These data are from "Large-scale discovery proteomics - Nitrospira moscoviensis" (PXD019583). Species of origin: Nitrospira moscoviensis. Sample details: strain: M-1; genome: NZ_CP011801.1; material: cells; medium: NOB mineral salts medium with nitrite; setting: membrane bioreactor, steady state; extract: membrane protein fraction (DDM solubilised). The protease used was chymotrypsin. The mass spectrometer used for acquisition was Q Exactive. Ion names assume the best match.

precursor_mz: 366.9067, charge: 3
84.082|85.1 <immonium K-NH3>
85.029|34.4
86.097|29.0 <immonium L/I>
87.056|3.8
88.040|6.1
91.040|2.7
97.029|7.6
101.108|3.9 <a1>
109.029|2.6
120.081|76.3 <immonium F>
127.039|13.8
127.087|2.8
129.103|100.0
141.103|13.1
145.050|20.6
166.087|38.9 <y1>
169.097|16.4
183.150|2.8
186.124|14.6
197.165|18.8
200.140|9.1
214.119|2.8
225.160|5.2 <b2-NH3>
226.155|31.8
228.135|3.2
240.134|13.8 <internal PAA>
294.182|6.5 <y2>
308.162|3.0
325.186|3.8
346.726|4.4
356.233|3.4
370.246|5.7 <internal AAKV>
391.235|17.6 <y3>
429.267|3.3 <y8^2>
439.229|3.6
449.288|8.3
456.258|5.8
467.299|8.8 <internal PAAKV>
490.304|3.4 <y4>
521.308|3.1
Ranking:
1. KIPAAKVPKF (confidence 99%)
PTMs: none | Theoretical neutral mass: 1097.6961 Da | Cleavages seen: 5 of 9 | Protein: HU, DNA-binding transcriptional regulator, beta subunit (hupB, A0A0K2G735) | Protein positions: 70-79